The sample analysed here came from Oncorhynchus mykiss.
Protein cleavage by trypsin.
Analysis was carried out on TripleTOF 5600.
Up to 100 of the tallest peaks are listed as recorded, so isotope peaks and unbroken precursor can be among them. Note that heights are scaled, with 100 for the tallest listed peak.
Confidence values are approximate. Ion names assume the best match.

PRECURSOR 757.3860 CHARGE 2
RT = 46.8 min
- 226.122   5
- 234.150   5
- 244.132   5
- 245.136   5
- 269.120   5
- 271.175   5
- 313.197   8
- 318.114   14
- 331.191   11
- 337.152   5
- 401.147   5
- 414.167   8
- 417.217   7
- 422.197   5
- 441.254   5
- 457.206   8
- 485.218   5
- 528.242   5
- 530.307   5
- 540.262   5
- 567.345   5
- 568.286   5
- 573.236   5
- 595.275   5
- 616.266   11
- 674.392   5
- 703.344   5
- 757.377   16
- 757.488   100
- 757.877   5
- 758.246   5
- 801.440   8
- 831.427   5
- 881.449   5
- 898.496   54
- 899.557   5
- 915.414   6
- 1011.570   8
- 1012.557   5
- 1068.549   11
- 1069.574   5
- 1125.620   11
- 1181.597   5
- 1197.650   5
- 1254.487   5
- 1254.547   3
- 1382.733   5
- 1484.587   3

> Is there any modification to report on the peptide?
The answer is no.

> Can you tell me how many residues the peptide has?
15 amino acid residues.

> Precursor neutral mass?
That works out to 1512.757 Da: (m/z − 1.00728) × 2.

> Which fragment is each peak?
898.50 y8
318.11 b3
331.19 y3
616.27 b7
1125.62 y11
801.44 y7
1011.57 y9
1382.73 y14

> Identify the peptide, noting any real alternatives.
#1 MADAGGLPQLTQPSK, firm, 99%

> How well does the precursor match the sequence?
The m/z calculates to 757.3876, so the error is -2.1 ppm.

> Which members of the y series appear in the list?
y3, y7, y8, y9, y11 and y14.